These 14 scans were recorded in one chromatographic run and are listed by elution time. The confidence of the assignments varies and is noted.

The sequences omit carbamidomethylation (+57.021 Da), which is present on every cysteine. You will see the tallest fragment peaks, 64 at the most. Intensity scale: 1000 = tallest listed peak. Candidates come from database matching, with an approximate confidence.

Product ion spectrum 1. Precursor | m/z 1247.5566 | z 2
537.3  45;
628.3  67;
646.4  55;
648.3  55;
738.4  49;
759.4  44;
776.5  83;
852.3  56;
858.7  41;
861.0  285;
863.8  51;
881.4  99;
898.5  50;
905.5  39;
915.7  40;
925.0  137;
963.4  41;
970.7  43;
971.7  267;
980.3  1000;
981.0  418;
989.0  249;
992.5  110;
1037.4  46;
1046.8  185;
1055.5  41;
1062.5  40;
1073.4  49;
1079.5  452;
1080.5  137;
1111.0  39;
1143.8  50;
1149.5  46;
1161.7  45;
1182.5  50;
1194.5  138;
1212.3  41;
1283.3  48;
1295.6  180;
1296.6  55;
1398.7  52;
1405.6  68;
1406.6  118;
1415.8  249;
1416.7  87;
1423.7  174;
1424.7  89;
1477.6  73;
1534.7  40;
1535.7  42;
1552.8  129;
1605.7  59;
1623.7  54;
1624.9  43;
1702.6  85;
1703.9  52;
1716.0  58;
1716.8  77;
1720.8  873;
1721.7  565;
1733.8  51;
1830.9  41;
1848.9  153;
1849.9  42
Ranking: {"ATTEN(+0.98)QKPAEQTDSSEQSSTEPK": "85%", "ATTENQ(+0.98)KPAEQTDSSEQSSTEPK": "10%"}
Calculated mass: 2493.0991 Da; Organism: Mesomycoplasma hyopneumoniae
Fragment assignments, assuming the first:
980.3	y18-H2O++
1720.8	y16+
1721.7	y16+ M+1
1079.5	y10+
861.0	y16++
989.0	y18++
1415.8	b13+
1046.8	y19++
1295.6	y12+
1423.7	y13+
1848.9	y17+
1194.5	y11+
1080.5	y10+ M+1
925.0	y17++
1552.8	y14+
1406.6	y13-NH3+
992.5	y9+
1424.7	y13+ M+1
1416.7	b13+ M+1
776.5	y7+
628.3	b6-H2O+
1605.7	y15-H2O+
1296.6	y12+ M+1
646.4	b6+
1623.7	y15+
1398.7	b13-NH3+
1182.5	b11-NH3+
1161.7	y21++
759.4	y7-NH3+
1624.9	y15+ M+1
1535.7	y14-NH3+
1849.9	y17+ M+1
1212.3	y22++
1830.9	y17-H2O+
1062.5	y10-NH3+
1534.7	y14-H2O+
905.5	y8+
1111.0	y20++

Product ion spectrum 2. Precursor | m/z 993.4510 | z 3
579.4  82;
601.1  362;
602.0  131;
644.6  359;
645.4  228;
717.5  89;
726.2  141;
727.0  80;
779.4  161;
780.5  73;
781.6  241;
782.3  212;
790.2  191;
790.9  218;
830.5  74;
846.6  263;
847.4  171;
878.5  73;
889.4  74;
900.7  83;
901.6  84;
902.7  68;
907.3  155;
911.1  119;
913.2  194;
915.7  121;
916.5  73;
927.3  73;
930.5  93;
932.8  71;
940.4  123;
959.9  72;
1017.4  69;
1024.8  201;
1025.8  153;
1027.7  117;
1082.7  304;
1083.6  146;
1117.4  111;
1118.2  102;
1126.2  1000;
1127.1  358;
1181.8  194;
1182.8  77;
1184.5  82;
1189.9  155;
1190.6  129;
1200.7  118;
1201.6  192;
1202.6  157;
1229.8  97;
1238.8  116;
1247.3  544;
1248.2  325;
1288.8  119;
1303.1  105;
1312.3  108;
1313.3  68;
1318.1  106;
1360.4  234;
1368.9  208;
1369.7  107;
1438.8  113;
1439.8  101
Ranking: {"LENENQSDNNQIQYSPSTHSLTTN(+0.98)SR": "90%"}
Calculated mass: 2977.3286 Da; Organism: Mesomycoplasma hyopneumoniae
Fragment assignments:
1126.2	y20++
1247.3	y22++
1082.7	y19++
790.9	y14++
1368.9	y24++
1201.6	y11+
779.4	y7+
1202.6	y11+ M+1
1288.8	y12+
911.1	y16++
1200.7	b21++
930.5	b8+
579.4	y5+
1184.5	y11-NH3+
889.4	b15++
780.5	y7+ M+1
916.5	y8+
1017.4	y9+

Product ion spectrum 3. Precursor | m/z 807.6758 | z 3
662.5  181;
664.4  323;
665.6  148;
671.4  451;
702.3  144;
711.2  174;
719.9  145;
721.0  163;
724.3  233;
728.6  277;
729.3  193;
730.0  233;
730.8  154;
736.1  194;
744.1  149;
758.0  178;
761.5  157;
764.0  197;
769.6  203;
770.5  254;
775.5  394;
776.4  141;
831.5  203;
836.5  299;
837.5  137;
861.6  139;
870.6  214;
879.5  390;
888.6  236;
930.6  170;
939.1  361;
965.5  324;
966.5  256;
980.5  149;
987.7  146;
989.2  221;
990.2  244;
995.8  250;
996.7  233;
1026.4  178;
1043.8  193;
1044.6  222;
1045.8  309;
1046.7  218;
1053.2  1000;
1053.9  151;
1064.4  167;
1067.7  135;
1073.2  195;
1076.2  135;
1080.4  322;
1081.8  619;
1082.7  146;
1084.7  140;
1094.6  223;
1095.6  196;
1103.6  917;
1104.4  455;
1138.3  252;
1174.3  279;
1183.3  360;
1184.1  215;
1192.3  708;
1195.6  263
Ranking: no peptide assigned

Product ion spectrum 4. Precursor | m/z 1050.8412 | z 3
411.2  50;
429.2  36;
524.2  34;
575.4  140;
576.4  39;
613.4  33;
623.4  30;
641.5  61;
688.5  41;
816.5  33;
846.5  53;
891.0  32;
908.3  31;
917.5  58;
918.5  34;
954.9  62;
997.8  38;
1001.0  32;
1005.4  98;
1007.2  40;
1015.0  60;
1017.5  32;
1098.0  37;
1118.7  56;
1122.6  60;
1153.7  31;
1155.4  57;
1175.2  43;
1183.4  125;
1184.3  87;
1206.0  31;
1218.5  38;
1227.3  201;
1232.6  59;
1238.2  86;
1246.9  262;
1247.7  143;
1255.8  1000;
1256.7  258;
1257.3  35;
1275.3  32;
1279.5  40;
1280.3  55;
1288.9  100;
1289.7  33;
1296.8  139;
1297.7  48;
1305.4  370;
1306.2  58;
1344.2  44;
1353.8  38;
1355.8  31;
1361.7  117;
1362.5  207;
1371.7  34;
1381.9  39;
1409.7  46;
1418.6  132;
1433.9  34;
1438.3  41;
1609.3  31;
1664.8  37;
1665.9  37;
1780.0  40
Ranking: {"EWILVGSGNN(+0.98)ATKN(+0.98)GSSSNNSNTQIWITR": "35%", "EWILVGSGNNATKN(+0.98)GSSSN(+0.98)NSNTQIWITR": "30%", "EWILVGSGN(+0.98)NATKN(+0.98)GSSSNNSNTQIWITR": "10%", "EWILVGSGNNATKN(+0.98)GSSSNN(+0.98)SNTQIWITR": "5%"}
Organism: Mesomycoplasma hyopneumoniae
Fragment assignments, assuming the first:
1255.8	y24++
1305.4	y25++
1246.9	y24-H2O++ or y24-NH3++
1227.3	y23++
575.4	y4+
1418.6	y27++
1183.4	y22++
1361.7	y26++
1288.9	b25++
1005.4	y18++
641.5	b5+
917.5	y7+
1118.7	y9+
411.2	b3-H2O+
1438.3	b27++
688.5	y5+
1780.0	y16+
1381.9	b26++
576.4	y4+ M+1
1665.9	y15+ M+1
1664.8	y15+
1098.0	y20++
429.2	b3+
918.5	y7+ M+1
1371.7	b13+
613.4	a5+
816.5	y6+
623.4	b5-H2O+

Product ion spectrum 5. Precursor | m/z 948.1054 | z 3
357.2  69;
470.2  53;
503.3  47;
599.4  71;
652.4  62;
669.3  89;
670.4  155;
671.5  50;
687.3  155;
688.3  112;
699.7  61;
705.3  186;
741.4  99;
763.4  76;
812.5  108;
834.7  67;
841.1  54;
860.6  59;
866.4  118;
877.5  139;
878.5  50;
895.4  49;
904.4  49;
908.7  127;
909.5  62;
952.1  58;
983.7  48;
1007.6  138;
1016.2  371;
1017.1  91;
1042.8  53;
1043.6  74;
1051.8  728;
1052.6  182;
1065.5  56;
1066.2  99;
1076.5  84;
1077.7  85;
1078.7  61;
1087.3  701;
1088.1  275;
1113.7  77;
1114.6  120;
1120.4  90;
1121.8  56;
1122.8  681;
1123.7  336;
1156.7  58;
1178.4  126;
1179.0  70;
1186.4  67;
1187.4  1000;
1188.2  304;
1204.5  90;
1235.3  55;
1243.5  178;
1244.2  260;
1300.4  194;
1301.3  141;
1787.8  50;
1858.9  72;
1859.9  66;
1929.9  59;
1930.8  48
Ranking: no confident match

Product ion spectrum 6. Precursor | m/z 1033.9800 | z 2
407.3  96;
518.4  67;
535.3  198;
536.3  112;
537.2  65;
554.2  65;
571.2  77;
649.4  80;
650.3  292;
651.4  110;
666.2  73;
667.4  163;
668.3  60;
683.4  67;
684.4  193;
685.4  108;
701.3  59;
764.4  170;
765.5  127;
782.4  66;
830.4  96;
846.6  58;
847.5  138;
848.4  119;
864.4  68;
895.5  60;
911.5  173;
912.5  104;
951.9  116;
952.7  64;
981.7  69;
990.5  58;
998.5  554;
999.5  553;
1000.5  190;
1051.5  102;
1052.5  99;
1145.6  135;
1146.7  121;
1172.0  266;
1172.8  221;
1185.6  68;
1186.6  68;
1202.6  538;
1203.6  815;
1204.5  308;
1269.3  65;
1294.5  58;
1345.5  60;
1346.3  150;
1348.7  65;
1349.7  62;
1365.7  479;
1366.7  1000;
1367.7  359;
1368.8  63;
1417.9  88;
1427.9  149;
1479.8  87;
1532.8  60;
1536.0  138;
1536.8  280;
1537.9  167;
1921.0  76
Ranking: {"SSNNQGIYGFSFN(+0.98)N(+0.98)QFLK": "65%", "SSNNQGIYGFSFN(+0.98)NQ(+0.98)FLK": "5%"}
Fragment assignments, assuming the first:
1366.7	y11+
1203.6	y10+
1367.7	y11+ M+1
1204.5	y10+ M+1
650.3	y5+
1536.8	y13+
535.3	y4+
684.4	b7-NH3+
1537.9	y13+ M+1
847.5	b8-NH3+
765.5	y6+
651.4	y5+ M+1
685.4	b7-NH3+ M+1
912.5	y7+
1051.5	b10-NH3+
407.3	y3+
1479.8	y12+
571.2	b6-NH3+
1921.0	b17+
864.4	b8+
1185.6	y10-H2O+
518.4	y4-NH3+
683.4	b7-H2O+
1348.7	y11-H2O+
1532.8	b14+
895.5	y7-NH3+
701.3	b7+
846.6	b8-H2O+
990.5	y17++

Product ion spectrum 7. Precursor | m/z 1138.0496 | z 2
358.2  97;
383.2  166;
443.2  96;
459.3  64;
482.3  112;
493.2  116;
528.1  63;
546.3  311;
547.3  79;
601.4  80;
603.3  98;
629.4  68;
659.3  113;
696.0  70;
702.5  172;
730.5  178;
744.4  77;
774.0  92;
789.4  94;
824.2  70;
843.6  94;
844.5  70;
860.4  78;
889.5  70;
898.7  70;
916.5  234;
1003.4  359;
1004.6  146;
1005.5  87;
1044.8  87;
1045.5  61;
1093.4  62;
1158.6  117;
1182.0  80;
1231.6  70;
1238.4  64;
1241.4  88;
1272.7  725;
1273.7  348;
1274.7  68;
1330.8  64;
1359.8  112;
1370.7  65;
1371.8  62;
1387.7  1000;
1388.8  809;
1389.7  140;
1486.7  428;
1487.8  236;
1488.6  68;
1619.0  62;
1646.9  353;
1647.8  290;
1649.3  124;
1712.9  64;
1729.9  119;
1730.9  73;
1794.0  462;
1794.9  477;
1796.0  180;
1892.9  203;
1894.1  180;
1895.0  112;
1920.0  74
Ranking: {"WPVVFCVN(+0.98)NNQWAISTPNK": "85%", "WPVVFCVNN(+0.98)NQWAISTPNK": "10%"}
Calculated mass: 2274.0892 Da; Organism: Mesomycoplasma hyopneumoniae
Fragment assignments, assuming the first:
1387.7	y12+
1388.8	y12+ M+1
1272.7	y11+
1794.9	y15+ M+1
1794.0	y15+
1486.7	y13+
1003.4	b8+
1646.9	y14+
1273.7	y11+ M+1
546.3	y5+
1647.8	y14+ M+1
1487.8	y13+ M+1
916.5	y8+
1892.9	y16+
1894.1	y16+ M+1
730.5	y7+
383.2	b3+
1004.6	b8+ M+1
1729.9	b14+
1158.6	y10+
659.3	y6+
482.3	b4+
1359.8	b11+
358.2	y3+
789.4	b6+
601.4	a5+
547.3	y5+ M+1
860.4	a7+
1730.9	b14+ M+1
1231.6	b10+
629.4	b5+
1370.7	y12-NH3+
459.3	y4+
1712.9	b14-NH3+
1371.8	y12-NH3+ M+1

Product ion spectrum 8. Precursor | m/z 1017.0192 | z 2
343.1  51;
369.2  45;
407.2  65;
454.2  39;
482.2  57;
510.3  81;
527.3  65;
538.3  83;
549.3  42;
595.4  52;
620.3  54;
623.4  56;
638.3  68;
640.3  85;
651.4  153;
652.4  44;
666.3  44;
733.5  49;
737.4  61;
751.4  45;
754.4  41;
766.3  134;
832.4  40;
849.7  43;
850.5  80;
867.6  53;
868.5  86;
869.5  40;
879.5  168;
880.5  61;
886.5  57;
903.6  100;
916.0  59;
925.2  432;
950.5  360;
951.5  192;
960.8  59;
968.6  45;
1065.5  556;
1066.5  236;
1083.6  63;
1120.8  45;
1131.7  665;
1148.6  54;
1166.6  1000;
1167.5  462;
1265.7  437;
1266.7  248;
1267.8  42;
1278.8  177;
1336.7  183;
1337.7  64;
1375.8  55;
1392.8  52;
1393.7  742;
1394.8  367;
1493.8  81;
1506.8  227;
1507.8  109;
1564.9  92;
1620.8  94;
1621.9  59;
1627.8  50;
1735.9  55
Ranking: {"IALN(+0.98)NIGAVTN(+0.98)ALDLMMEK": "55%", "IALNN(+0.98)IGAVTN(+0.98)ALDLMMEK": "40%"}
Organism: Mesomycoplasma hyopneumoniae
Fragment assignments, assuming the first:
1166.6	y10+
1393.7	y13+
1065.5	y9+
1167.5	y10+ M+1
1265.7	y11+
925.2	y17++
1394.8	y13+ M+1
950.5	y8+
1266.7	y11+ M+1
1506.8	y14+
1336.7	y12+
879.5	y7+
651.4	y5+
766.3	y6+
1507.8	y14+ M+1
1620.8	y15+
868.5	y16++
640.3	b6+
538.3	y4+
510.3	b5-NH3+
850.5	b9-NH3+
407.2	y3+
527.3	b5+
1337.7	y12+ M+1
1083.6	b11+
880.5	y7+ M+1
916.0	y17-H2O++
1621.9	y15+ M+1
623.4	b6-NH3+
1735.9	y16+
1148.6	y10-H2O+
867.6	b9+
751.4	b8-NH3+
968.6	b10+
652.4	y5+ M+1
1267.8	b13+

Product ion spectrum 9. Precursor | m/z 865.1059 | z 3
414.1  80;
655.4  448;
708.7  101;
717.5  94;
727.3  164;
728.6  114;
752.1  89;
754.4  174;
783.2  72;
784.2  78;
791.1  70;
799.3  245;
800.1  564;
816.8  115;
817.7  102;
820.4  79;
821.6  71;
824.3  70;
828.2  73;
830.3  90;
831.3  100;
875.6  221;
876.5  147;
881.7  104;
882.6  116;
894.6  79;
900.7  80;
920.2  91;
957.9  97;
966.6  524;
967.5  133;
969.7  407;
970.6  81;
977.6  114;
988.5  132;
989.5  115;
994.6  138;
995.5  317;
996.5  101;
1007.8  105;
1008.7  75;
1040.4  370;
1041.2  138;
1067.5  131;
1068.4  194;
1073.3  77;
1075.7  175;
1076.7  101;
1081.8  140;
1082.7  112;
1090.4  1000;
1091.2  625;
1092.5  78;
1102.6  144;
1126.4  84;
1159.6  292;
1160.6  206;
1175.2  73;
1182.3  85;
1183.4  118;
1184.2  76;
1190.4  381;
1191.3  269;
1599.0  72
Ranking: {"LN(+0.98)NAPENKLPNN(+0.98)LGNIFEFSFAK": "20%", "LNN(+0.98)APENKLPNN(+0.98)LGNIFEFSFAK": "15%", "LN(+0.98)NAPENKLPNNLGNIFEFSFAK picked at isotope +1": "15%", "LN(+0.98)NAPENKLPN(+0.98)NLGNIFEFSFAK": "15%"}
Fragment assignments, assuming the first:
1090.4	y19++
800.1	y14++
995.5	b9+
1159.6	y10+
875.6	y7+
1160.6	y10+ M+1
754.4	b7+
876.5	y7+ M+1
1102.6	y9+
1081.8	y19-H2O++
988.5	y8+
1183.4	y21++
977.6	y17++ or b9-H2O+
996.5	b9+ M+1
1126.4	y20++
414.1	b4+
1092.5	b10+
1599.0	y14+
791.1	y14-H2O++

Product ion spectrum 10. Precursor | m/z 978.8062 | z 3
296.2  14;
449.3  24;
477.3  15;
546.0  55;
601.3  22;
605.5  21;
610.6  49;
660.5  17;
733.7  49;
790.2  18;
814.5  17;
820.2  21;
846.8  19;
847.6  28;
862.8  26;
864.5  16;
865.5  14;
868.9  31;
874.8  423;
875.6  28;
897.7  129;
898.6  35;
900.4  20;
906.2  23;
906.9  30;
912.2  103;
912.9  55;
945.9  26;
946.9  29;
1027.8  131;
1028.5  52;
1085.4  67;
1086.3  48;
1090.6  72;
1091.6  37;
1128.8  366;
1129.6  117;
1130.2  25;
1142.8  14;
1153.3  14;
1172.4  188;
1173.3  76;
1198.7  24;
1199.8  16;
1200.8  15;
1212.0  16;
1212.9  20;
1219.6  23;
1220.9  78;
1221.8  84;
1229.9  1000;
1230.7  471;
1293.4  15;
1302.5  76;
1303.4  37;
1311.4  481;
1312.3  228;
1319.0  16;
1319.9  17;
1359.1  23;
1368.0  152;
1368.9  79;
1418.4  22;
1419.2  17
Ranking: {"VTLYN(+0.98)SSDFITNLFVEPEGSDRGSGTK": "55%", "VTLYNSSDFITN(+0.98)LFVEPEGSDRGSGTK": "15%"}
Fragment assignments, assuming the first:
1229.9	y23++
1311.4	y24++
874.8	y24+++
1128.8	y21++
1172.4	y22++
1368.0	y25++
1027.8	y19++
897.7	y17++
912.2	y25+++
1090.6	y11+
1085.4	y20++
546.0	y11++
733.7	y14++
1091.6	y11+ M+1
449.3	y5+
1219.6	y12+
1418.4	y26++
605.5	y6+
820.2	y23+++

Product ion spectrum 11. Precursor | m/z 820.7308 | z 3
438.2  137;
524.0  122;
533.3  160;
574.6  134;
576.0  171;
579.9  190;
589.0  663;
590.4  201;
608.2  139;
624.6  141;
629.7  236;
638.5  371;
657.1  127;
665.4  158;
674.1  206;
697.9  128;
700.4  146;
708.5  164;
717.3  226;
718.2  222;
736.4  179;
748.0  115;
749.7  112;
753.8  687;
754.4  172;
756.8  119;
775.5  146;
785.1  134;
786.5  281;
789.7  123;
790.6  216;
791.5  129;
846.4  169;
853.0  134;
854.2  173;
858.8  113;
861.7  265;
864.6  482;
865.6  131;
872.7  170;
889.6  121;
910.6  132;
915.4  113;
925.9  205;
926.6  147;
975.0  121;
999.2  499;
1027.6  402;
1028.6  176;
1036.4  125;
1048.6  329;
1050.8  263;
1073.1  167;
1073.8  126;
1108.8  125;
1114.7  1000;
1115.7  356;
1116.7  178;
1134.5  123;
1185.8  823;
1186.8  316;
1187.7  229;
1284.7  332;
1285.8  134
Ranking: {"SNNFFKN(+0.98)GHQ(+0.98)VASYFQDLLTK": "45%", "SN(+0.98)NFFKN(+0.98)GHQVASYFQDLLTK": "30%", "SNN(+0.98)FFKN(+0.98)GHQVASYFQDLLTK": "15%"}
Organism: Mesomycoplasma hyopneumoniae
Fragment assignments, assuming the first:
1114.7	y9+
1185.8	y10+
753.8	y19+++
589.0	b10++
864.6	y7+
1027.6	y8+
638.5	b11++
1115.7	y9+ M+1
1284.7	y11+
1186.8	y10+ M+1
1050.8	b18++
717.3	y6+ or b13++
674.1	b12++
925.9	y16++
1028.6	y8+ M+1
872.7	b15++
1073.1	y18++
708.5	b13-H2O++
1285.8	y11+ M+1
910.6	b8+
865.6	y7+ M+1

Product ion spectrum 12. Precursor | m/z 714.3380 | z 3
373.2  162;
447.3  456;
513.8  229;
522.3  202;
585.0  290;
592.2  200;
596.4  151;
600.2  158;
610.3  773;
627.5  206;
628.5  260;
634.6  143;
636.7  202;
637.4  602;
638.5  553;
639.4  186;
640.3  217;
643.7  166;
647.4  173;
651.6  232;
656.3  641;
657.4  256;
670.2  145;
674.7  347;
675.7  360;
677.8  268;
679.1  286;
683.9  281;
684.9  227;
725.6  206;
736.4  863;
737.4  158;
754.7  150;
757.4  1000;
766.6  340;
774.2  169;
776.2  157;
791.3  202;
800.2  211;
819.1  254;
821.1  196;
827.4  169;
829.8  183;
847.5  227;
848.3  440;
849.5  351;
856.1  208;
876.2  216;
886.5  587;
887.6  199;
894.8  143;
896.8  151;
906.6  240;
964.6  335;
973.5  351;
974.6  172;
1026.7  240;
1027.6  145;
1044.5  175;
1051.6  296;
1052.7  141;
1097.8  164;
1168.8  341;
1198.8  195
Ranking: {"GEN(+0.98)AVAIAIDAAASEFYN(+0.98)GQK": "85%", "GEN(+0.98)AVAIAIDAAASEFYNGQ(+0.98)K": "5%"}
Calculated mass: 2139.9960 Da; Organism: Mesomycoplasma hyopneumoniae
Fragment assignments, assuming the first:
757.4	y6+
610.3	y5+
656.3	b7+
886.5	y7+
447.3	y4+
848.3	b17++
973.5	y8+
1168.8	b13+
766.6	b16++
585.0	b13++ or y11-H2O++
683.9	b15-H2O++
657.4	b7+ M+1
1026.7	b11+
651.6	y12++
513.8	b11++
800.2	y15++
887.6	y7+ M+1
1044.5	y9+
974.6	y8+ M+1
373.2	b4+
1027.6	b11+ M+1

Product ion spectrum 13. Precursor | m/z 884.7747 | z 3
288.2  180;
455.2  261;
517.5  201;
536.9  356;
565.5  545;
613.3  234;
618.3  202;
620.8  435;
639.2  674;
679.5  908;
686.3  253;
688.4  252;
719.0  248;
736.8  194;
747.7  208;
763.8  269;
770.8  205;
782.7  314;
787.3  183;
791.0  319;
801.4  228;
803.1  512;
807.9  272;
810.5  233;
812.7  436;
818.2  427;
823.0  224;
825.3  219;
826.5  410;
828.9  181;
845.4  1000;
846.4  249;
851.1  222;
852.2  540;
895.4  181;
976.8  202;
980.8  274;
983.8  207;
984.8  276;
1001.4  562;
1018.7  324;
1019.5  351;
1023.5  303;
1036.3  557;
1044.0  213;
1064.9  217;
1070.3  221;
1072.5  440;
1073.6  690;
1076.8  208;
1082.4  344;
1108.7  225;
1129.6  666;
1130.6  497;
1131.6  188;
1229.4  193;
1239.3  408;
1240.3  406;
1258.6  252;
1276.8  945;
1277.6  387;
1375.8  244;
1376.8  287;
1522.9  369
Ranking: {"FLDIDGNLLSSTVFGPIDETN(+0.98)DIR": "30%"}
Fragment assignments:
1276.8	b12+
679.5	b13-H2O++
1073.6	y9+
639.2	b12++
826.5	y15++
1522.9	b14+
1376.8	y12+
688.4	b13++
1375.8	b13+
976.8	y8+
895.4	b17++
288.2	y2+

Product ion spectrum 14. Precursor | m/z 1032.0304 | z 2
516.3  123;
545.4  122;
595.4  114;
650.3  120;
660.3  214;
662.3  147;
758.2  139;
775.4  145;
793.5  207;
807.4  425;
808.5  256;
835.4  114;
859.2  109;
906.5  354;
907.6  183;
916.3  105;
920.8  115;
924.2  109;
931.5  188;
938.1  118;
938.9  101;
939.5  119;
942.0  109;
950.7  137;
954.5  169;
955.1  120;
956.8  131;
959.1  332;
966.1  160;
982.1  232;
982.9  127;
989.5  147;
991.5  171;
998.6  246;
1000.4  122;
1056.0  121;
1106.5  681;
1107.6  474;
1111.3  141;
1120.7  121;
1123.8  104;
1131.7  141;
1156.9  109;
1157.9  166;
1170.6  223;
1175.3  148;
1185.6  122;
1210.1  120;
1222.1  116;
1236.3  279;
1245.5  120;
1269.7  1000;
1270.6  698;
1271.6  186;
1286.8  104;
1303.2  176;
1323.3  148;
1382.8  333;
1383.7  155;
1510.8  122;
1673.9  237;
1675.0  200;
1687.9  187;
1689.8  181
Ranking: {"STTVYQLYAEVFDGLIDK picked at isotope +1": "99%"}
Calculated mass: 2061.0306 Da; Organism: Mesomycoplasma hyopneumoniae
Fragment assignments:
1269.7	y11+
1270.6	y11+ M+1
1106.5	y10+
1107.6	y10+ M+1
807.4	y7+
906.5	y8+
1382.8	y12+
808.5	y7+ M+1
1673.9	y14+
660.3	y6+
793.5	b7+
1675.0	y14+ M+1
1687.9	b15+
907.6	y8+ M+1
1383.7	y12+ M+1
662.3	b6-H2O+
775.4	b7-H2O+
545.4	y5+
1510.8	y13+
939.5	b8-NH3+

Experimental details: Species listed for the study: Mesomycoplasma hyopneumoniae 232 and Mycoplasma feriruminatoris. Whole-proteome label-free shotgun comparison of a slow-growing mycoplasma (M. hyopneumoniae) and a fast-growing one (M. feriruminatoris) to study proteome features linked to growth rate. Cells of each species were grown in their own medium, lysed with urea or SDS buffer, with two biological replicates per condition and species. The sample: strain: 232; material: cells; medium: Hayflick medium without glucose with 0.5% sodium pyruvate; time: 48 h growth. The peptides result from digestion with trypsin. Tandem mass spectra were obtained on LTQ Orbitrap Velos by means of CID fragmentation. Low-resolution MS/MS; allow 0.5 m/z on fragment masses.